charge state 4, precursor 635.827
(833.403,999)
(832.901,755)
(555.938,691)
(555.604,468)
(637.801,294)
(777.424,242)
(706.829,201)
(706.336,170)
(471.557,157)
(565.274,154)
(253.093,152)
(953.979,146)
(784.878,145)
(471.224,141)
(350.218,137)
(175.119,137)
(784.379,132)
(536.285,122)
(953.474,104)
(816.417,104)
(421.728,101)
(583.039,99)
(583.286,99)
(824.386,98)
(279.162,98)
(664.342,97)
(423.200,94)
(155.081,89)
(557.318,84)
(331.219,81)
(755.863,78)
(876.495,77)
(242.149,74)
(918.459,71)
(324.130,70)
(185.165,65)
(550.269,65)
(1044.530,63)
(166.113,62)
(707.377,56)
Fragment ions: 155.081 [internal-PG]; 166.113 [y2^2+]; 175.119 [y1]; 185.165 [a2]; 242.149 [internal-AVA]; 253.093 [internal-HD]; 279.162 [y4^2+]; 324.130 [internal-HDA]; 331.219 [y2]; 350.218 [b3]; 421.728 [y7^2+]; 423.200 [internal-VHDA]; 471.224 [y12^3+]; 471.557 [y12^3+ isotope]; 536.285 [b5]; 555.604 [y15^3+]; 555.938 [y15^3+ isotope]; 557.318 [y4]; 637.801 [y11^2+]; 706.336 [y12^2+]; 706.829 [y12^2+ isotope]; 755.863 [y13^2+]; 777.424 [b8]; 784.379 [y14^2+]; 784.878 [y14^2+ isotope]; 824.386 [y15-NH3^2+]; 832.901 [y15^2+]; 833.403 [y15^2+ isotope]; 876.495 [b9]; 953.474 [y18^2+]; 953.979 [y18^2+ isotope]
Sequences that fit:
#1 IVHDAVAAVPGVHSESEGVEPERR | confident, 99%
Mods: none
Bond coverage: 13 of 23
Observed mass: 2539.279 Da

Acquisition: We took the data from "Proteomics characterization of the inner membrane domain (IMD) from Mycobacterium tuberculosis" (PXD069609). Species sampled: Mycobacterium tuberculosis TBR27. Recorded for this sample: material: inner membrane domain fraction; medium: Middlebrook 7H9 with OADC. Proteolysis was carried out with trypsin. What were the spectra measured on? Q Exactive.